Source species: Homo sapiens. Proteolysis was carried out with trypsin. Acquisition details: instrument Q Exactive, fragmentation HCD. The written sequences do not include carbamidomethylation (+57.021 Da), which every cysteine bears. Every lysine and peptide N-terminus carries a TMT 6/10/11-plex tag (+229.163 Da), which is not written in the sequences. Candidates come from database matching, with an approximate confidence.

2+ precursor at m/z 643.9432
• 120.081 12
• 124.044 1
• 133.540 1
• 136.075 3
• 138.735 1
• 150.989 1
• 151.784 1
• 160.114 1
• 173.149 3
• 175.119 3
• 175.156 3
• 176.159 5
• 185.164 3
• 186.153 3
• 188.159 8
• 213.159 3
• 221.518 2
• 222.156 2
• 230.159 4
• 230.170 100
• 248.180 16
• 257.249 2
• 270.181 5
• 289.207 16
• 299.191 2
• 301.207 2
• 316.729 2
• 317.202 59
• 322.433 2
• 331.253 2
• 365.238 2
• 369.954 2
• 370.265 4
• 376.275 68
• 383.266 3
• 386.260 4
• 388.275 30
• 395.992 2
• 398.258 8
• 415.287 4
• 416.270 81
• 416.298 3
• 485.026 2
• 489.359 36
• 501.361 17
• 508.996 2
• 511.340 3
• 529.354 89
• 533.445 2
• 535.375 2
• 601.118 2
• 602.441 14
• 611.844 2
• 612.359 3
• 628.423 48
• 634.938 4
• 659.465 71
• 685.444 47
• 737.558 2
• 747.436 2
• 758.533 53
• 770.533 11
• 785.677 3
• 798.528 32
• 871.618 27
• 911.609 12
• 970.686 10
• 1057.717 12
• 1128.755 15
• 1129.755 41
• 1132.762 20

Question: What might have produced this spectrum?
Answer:
1. SVIVGLIK, 0.99

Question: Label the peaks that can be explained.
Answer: 376.275: y1 | 489.359: y2 | 602.441: y3 | 659.465: y4 | 758.533: y5 | 871.618: y6 | 970.686: y7 | 317.202: b1 | 416.270: b2 | 529.354: b3 | 628.423: b4 | 685.444: b5 | 798.528: b6 | 911.609: b7 | 398.258: b2-H2O | 511.340: b3-H2O | 289.207: a1 | 388.275: a2 | 501.361: a3 | 770.533: a6 | 634.938: precursor-H2O 2+ | 185.164: internal VI-CO | 213.159: internal VI | 270.181: internal IVG | 383.266: internal IVGL | 230.170: intact tag

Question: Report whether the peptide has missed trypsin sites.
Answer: Zero.